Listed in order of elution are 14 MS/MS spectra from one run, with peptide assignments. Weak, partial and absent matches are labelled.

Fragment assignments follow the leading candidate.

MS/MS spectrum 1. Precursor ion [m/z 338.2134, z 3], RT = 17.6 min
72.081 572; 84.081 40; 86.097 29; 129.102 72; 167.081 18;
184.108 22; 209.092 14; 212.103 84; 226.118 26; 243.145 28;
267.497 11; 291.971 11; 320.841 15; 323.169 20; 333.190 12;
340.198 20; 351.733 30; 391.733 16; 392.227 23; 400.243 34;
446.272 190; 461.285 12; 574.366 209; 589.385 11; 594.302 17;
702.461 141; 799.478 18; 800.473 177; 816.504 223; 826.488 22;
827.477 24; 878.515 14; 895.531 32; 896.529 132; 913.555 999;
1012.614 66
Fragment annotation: immonium V at 72.081 | immonium K-17 at 84.081 | immonium L/I at 86.097 | PN-28 internal at 184.108 | PN internal at 212.103 | NK internal at 243.145 | PNK internal at 340.198 | y6(2+) at 351.733 | y7-17(2+) at 400.243 | y4 at 446.272 | y5 at 574.366 | y6 at 702.461 | y7-17 at 799.478 | y7 at 816.504 | y8-17 at 896.529 | y8 at 913.555
Proposed peptide: VPNKKGTRL
Assignment confidence: 0.99
Competing matches: none found
Matched intensity: 82%
Species: Homo sapiens
Stretches of unproven order: G6-L9

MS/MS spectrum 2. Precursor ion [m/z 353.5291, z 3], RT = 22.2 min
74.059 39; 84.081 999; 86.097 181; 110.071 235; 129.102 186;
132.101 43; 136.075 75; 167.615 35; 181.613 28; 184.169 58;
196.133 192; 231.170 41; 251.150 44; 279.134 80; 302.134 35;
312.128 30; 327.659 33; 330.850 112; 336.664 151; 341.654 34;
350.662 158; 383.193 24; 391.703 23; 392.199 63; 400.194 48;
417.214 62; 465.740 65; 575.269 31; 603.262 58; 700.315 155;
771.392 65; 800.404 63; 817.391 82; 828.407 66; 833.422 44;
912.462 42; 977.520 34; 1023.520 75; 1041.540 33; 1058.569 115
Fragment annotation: none made
Proposed peptide: no confident match

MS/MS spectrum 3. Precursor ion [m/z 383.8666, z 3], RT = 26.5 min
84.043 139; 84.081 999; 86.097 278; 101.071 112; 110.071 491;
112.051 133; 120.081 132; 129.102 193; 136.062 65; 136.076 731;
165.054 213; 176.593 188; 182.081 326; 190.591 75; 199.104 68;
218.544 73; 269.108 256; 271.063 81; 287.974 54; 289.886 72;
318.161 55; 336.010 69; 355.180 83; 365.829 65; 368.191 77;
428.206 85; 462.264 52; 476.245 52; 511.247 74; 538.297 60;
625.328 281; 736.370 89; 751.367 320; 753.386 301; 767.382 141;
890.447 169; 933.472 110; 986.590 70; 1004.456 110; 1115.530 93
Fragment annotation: immonium Q-17 at 84.043 | immonium K-17 at 84.081 | immonium L/I at 86.097 | immonium Q at 101.071 | immonium H at 110.071 | immonium Y at 136.076 | y1 at 182.081 | b3-17(2+) at 190.591 | b3(2+) at 199.104 | MH internal at 269.108 | y6-18(2+) at 368.191 | b8-17(2+) at 476.245 | y8(2+) at 511.247 | y4 at 538.297 | y5 at 625.328 | b6-17 at 751.367 | y6 at 753.386 | y7 at 890.447 | y8-17 at 1004.456
Proposed peptide: KMHQSRISY
Assignment confidence: 0.99
Competing matches: none found
Matched intensity: 70%
Species: Homo sapiens
Stretches of unproven order: R6-S8

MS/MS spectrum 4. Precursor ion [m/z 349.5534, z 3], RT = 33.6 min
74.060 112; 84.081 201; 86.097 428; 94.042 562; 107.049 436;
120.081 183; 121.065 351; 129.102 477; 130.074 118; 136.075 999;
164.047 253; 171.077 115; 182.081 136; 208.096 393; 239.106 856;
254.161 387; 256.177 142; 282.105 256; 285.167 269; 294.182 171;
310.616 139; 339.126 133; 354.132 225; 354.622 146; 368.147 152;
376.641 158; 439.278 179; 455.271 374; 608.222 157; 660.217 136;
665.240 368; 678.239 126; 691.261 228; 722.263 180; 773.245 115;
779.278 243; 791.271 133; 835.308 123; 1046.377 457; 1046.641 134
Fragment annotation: immonium K-17 at 84.081 | immonium L/I at 86.097 | immonium F at 120.081 | b2 at 285.167 | y2 at 294.182 | b4 at 455.271 | p at 1046.641
Proposed peptide: RQLGVAKKF
Assignment confidence: 0.90
Competing matches: none found
Matched intensity: 16%
Species: Homo sapiens
Stretches of unproven order: R1-Q2, L3-G4, V5-K7, K8-F9

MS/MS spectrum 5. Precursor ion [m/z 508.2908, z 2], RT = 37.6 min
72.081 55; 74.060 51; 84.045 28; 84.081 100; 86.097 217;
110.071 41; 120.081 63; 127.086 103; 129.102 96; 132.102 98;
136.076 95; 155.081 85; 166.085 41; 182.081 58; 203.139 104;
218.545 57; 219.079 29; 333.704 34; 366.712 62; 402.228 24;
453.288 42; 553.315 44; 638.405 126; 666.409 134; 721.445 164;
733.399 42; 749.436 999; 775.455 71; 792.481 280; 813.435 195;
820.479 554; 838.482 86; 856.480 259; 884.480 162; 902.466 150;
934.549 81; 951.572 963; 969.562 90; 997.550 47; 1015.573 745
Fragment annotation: immonium K-17 at 84.081 | immonium L/I at 86.097 | a2 at 127.086 | y1 at 132.102 | b2 at 155.081 | y2 at 203.139 | b6(2+) at 333.704 | b5 at 553.315 | a6 at 638.405 | b6 at 666.409 | y6 at 733.399 | b7-64 at 749.436 | b7 at 813.435 | b8-64 at 820.479 | a8 at 856.480 | b8 at 884.480 | p at 1015.573
Proposed peptide: GPKRNLM[Oxidation]AL
Assignment confidence: 0.99
Competing matches: none found
Matched intensity: 60%
Species: Homo sapiens
Stretches of unproven order: G1-P2, R4-N5

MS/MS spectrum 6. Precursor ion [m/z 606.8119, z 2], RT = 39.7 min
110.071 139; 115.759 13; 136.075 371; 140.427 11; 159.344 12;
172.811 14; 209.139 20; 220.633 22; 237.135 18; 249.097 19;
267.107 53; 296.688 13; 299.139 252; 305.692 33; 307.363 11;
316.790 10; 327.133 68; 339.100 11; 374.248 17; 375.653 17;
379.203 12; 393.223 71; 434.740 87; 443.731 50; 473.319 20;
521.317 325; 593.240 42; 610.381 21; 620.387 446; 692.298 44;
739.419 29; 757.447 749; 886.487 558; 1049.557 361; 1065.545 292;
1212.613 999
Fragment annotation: immonium H at 110.071 | immonium Y at 136.075 | HV-28 internal at 209.139 | HV internal at 237.135 | EH-18 internal at 249.097 | EH internal at 267.107 | a2 at 299.139 | b2 at 327.133 | y3 at 393.223 | y7-18(2+) at 434.740 | y4 at 521.317 | b4 at 593.240 | y5 at 620.387 | b5 at 692.298 | y6 at 757.447 | y7 at 886.487 | y8 at 1049.557 | p at 1212.613
Proposed peptide: YYEHVKARF
Assignment confidence: 0.99
Competing matches: none found
Matched intensity: 88%
Species: Homo sapiens
Stretches of unproven order: A7-F9

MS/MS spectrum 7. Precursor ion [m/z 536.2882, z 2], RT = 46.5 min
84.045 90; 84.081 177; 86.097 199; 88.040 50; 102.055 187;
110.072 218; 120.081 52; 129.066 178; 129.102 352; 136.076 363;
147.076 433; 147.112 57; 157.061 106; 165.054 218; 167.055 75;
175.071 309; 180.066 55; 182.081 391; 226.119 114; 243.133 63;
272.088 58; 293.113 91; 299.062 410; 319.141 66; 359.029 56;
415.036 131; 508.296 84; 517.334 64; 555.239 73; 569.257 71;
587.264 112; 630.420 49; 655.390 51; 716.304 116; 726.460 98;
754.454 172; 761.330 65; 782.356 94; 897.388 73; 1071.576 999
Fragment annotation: a1 at 84.045 | immonium K-17 at 84.081 | immonium L/I at 86.097 | immonium D at 88.040 | immonium E at 102.055 | y1-18 at 129.102 | y1 at 147.112 | y4 at 517.334 | b5 at 555.239 | y5 at 630.420 | y6-18 at 726.460
Proposed peptide: [Gln->pyro-Glu]-QTDNLELKK
Assignment confidence: 0.90
Competing matches: none found
Matched intensity: 21%
Stretches of unproven order: Q1-N4, E6-K8

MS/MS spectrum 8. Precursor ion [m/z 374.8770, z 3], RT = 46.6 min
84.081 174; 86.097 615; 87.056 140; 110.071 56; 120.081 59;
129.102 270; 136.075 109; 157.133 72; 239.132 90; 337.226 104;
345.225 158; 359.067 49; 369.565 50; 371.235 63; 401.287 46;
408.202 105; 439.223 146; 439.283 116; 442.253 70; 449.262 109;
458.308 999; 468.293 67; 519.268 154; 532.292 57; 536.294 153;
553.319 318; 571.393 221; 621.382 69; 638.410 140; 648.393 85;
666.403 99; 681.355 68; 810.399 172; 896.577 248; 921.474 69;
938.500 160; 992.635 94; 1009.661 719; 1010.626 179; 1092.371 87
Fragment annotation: immonium K-17 at 84.081 | immonium L/I at 86.097 | immonium Y at 136.075 | a2 at 157.133 | y3 at 439.223 | y5 at 681.355 | y6 at 810.399 | y7-17 at 921.474 | y7 at 938.500
Proposed peptide: ALKEEITRY
Assignment confidence: 0.99
Competing matches: none found
Matched intensity: 23%
Species: Homo sapiens
Stretches of unproven order: A1-L2, E5-I6, T7-Y9
Probable second peptide in the scan: NPRGKIGLRL/3 at m/z 375.24, with y3 at 401.287 | y4 at 458.308 | b5 at 553.319 | y5 at 571.393 | b6 at 666.403 | y9 at 1009.661

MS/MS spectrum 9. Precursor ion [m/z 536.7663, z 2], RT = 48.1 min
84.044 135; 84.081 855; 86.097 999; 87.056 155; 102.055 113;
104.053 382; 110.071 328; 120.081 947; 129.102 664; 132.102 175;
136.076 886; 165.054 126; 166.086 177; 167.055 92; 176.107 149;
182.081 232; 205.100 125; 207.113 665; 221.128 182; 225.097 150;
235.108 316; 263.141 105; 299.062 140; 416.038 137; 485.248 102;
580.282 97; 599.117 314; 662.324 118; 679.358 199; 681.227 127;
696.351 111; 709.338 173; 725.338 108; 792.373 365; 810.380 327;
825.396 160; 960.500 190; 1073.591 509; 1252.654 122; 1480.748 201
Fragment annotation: immonium L/I at 86.097 | immonium M at 104.053 | immonium H at 110.071 | y1 at 132.102 | immonium Y at 136.076 | a2 at 207.113 | HS internal at 225.097 | b2 at 235.108 | y2 at 263.141 | b4 at 485.248 | b6 at 709.338 | y6 at 725.338 | b7-18 at 792.373 | b7 at 810.380
Proposed peptide: AYLHSHTMI
Assignment confidence: 0.99
Competing matches: none found
Matched intensity: 44%
Species: Homo sapiens
Stretches of unproven order: A1-Y2, S5-H6

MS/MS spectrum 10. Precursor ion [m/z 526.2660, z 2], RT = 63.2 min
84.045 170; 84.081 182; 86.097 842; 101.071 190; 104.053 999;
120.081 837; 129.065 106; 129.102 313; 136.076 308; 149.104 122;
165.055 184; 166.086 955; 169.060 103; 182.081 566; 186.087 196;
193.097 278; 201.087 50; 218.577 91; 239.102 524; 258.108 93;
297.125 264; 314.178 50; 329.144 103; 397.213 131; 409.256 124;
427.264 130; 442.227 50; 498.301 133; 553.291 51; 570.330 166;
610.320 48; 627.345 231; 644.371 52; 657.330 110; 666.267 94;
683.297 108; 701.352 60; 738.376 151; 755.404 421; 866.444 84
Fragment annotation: immonium E-18 at 84.045 | immonium K-17 at 84.081 | immonium L/I at 86.097 | immonium Q at 101.071 | immonium M at 104.053 | immonium F at 120.081 | y1 at 166.086 | b2-17 at 169.060 | b2 at 186.087 | AE internal at 201.087 | EQ internal at 258.108 | y2 at 297.125 | b3 at 314.178 | AEQ internal at 329.144 | b4-18 at 409.256 | b4 at 427.264 | LAEQ internal at 442.227 | b5 at 498.301 | b6-17 at 610.320 | b6 at 627.345 | b7-17 at 738.376 | b7 at 755.404 | y7 at 866.444
Proposed peptide: GQKLAEQMF
Assignment confidence: 0.99
Competing matches: none found
Matched intensity: 66%
Species: Homo sapiens
Stretches of unproven order: G1-Q2

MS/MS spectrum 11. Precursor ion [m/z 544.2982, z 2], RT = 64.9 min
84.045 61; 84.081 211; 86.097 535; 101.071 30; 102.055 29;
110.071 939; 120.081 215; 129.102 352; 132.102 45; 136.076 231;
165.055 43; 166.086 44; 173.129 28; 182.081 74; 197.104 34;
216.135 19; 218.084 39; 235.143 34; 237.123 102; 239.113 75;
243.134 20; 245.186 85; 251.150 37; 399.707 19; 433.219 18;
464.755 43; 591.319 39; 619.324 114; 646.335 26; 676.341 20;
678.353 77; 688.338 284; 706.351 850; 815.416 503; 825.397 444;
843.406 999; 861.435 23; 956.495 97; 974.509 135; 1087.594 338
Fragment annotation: immonium E-18 at 84.045 | immonium L/I at 86.097 | immonium E at 102.055 | immonium H at 110.071 | immonium F at 120.081 | y1 at 132.102 | y4(2+) at 235.143 | y2 at 245.186 | HL internal at 251.150 | b3 at 433.219 | b5 at 619.324 | a6 at 678.353 | b6-18 at 688.338 | b6 at 706.351 | a7 at 815.416 | b7-18 at 825.397 | b7 at 843.406 | b8 at 956.495 | p at 1087.594
Proposed peptide: RFESVSHLI
Assignment confidence: 0.95
Competing matches: none found
Matched intensity: 78%
Species: Homo sapiens
Stretches of unproven order: R1-E3, S4-V5

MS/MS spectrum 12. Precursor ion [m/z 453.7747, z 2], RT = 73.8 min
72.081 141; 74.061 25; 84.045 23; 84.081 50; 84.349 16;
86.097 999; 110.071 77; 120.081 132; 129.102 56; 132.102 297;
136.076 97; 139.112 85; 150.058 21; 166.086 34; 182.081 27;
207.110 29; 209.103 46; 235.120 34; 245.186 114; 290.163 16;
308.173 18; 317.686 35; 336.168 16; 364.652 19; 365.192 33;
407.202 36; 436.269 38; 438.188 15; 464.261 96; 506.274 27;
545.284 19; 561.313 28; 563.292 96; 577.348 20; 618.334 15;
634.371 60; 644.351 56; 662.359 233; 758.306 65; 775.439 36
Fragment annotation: immonium V at 72.081 | a1 at 74.061 | immonium L/I at 86.097 | immonium H at 110.071 | y1 at 132.102 | HA internal at 209.103 | PH internal at 235.120 | y2 at 245.186 | a3 at 308.173 | b3 at 336.168 | HAVG internal at 365.192 | b4 at 407.202 | b5 at 506.274 | b6-18 at 545.284 | PHAVGV internal at 561.313 | b6 at 563.292 | b7-18 at 644.351 | b7 at 662.359 | b8 at 775.439
Proposed peptide: TPHAVGVLL
Assignment confidence: 0.99
Competing matches: none found
Matched intensity: 71%
Species: Homo sapiens
Stretches of unproven order: T1-H3

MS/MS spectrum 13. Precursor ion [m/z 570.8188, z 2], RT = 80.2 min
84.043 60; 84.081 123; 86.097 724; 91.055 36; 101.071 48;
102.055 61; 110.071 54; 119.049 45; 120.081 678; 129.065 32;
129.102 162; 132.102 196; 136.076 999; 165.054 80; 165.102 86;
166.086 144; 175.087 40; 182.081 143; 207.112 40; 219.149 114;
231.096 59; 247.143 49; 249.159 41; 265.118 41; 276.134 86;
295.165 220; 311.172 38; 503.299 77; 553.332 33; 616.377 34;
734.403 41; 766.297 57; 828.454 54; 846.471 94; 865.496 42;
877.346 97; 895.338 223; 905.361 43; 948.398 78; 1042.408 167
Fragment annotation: immonium E-18 at 84.043 | immonium K-17 at 84.081 | immonium L/I at 86.097 | immonium Q at 101.071 | immonium E at 102.055 | immonium F at 120.081 | y1 at 132.102 | immonium Y at 136.076 | TE internal at 231.096 | b2 at 276.134 | y2 at 295.165 | b4 at 503.299 | b5 at 616.377 | b7-18 at 828.454 | b7 at 846.471 | y7 at 865.496
Proposed peptide: FQKVITEYL
Assignment confidence: 0.99
Competing matches: none found
Matched intensity: 65%
Species: Homo sapiens
Stretches of unproven order: F1-Q2, K3-V4, T6-E7

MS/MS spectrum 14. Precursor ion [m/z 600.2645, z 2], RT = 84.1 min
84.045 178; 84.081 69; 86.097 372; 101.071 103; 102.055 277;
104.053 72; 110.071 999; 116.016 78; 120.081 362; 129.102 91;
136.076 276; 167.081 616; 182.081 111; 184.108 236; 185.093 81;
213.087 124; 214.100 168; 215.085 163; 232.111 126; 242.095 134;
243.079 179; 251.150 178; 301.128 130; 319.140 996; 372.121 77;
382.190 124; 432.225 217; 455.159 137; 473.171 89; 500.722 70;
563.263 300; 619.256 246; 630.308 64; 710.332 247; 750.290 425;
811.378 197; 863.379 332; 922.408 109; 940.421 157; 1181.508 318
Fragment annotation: immonium E-18 at 84.045 | immonium L/I at 86.097 | a1 at 101.071 | immonium E at 102.055 | immonium M at 104.053 | immonium H at 110.071 | immonium F at 120.081 | immonium Y at 136.076 | y1 at 182.081 | a2 at 232.111 | b2-18 at 242.095 | b2-17 at 243.079 | LH internal at 251.150 | y2-18 at 301.128 | y2 at 319.140 | b3-17 at 372.121 | MLH internal at 382.190 | y3 at 432.225 | b4-17 at 473.171 | b8-18(2+) at 500.722 | y4 at 563.263 | b5-18 at 619.256 | y5 at 710.332 | b6-18 at 750.290 | y6 at 811.378 | b7-18 at 863.379 | y7-18 at 922.408 | y7 at 940.421
Proposed peptide: QMETFMLHY
Assignment confidence: 0.99
Competing matches: none found
Matched intensity: 77%
Species: Homo sapiens
Stretches of unproven order: Q1-M2

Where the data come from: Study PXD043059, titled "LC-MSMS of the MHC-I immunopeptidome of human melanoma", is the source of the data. organism=Homo sapiens. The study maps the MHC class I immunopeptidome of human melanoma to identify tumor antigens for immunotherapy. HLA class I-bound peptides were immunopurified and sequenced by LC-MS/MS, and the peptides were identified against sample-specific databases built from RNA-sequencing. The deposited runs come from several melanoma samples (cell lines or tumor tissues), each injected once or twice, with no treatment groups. Sample conditions: extract: MHC class I immunoprecipitated peptides. The peptides were not produced by a protease digestion step. Which instrument? orbitrap.